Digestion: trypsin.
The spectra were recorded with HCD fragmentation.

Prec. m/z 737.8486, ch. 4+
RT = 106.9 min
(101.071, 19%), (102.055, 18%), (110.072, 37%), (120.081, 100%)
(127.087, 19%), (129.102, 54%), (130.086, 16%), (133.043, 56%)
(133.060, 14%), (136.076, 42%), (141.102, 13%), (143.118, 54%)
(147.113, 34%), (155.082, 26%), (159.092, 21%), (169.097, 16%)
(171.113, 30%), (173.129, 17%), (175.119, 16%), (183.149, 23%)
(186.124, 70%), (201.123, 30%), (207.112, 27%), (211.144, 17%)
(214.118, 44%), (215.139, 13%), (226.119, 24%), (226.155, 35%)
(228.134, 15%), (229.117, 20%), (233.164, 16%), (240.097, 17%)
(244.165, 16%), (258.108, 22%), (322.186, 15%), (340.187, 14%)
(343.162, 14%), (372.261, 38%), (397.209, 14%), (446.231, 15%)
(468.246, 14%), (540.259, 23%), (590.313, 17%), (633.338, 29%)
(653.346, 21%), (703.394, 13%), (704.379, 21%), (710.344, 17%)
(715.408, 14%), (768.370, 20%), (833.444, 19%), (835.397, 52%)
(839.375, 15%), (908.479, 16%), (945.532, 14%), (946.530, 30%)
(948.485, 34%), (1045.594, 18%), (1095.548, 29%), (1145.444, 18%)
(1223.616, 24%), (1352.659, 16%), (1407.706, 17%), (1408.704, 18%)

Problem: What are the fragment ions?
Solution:
mz,ion
147.11,y1 +K
372.26,y3 +PK
633.34,y5 +TC[+57.0215]
835.40,y7 +SD
948.49,y8 +I
1095.55,y9 +F
1223.62,y10 +Q
1352.66,y11 +E
322.19,b3 +AIH
540.26,b5 +M[+15.9949]A
653.35,b6 +L
768.37,b7 +D
1145.44,b10 +C[+57.0215]C[+57.0215]G
129.10,y1-H2O
130.09,y1-NH3
226.12,internal AGP
340.19,internal PLE
397.21,internal GPLE
468.25,internal PLEQ
101.07,Q immonium
102.06,E immonium
110.07,H immonium
120.08,F immonium
133.04,C(cam) immonium

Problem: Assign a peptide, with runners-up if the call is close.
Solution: AIHM[+15.9949]ALDC[+57.0215]C[+57.0215]GIAGPLEQFISDTC[+57.0215]PKK
Conf.: very strong, 99%

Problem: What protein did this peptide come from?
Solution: CD9 antigen (Cd9, P40240, Mus musculus), residues 143 to 168.

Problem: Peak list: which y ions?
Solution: y1, y3, y5, y7, y8, y9, y10 and y11.

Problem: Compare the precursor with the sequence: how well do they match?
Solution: Calculated m/z 737.8498 implies an error of -1.6 ppm.

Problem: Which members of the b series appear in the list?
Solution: b3, b5, b6, b7 and b10.